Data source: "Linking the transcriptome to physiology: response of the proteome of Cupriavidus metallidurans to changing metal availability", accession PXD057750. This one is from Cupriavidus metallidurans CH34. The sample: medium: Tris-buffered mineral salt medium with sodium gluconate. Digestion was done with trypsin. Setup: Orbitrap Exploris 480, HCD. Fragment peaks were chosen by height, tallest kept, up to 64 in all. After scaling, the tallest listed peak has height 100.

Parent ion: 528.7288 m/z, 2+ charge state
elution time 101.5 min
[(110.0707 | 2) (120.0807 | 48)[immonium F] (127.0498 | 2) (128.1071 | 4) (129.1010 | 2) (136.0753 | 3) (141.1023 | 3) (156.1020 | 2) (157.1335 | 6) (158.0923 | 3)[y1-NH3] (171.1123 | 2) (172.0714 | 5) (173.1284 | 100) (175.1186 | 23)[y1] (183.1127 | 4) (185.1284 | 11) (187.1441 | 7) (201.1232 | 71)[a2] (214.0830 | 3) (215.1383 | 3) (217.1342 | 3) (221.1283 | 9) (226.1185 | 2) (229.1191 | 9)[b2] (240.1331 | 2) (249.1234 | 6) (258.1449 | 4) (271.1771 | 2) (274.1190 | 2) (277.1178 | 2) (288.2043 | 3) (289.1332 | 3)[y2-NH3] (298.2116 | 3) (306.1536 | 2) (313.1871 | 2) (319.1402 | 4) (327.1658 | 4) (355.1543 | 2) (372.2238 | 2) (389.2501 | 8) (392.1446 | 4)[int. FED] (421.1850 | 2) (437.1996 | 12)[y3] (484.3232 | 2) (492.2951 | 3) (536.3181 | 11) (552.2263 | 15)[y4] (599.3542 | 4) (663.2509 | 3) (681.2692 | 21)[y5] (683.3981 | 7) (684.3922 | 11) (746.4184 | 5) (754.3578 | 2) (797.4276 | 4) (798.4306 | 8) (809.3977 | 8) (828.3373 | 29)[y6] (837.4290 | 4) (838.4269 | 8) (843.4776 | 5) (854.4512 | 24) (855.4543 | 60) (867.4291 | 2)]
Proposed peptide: DLFEDMMR
Confidence: 99%
Elemental formula: C44H69N11O15S2 | Error: +1.4 ppm | Explained intensity: 38% | Bonds covered: 5 of 7 | From protein: Aspartate--tRNA(Asp/Asn) ligase (aspS, Q1LRG2) | Protein positions: 250-257
Another precursor seems to contribute: SLGNFFTIR, charge 2, m/z 527.79; its peaks: b3 (258.1449), y2 (288.2043), y3 (389.2501), y4 (536.3181), y6 (797.4276), y7 (854.4512)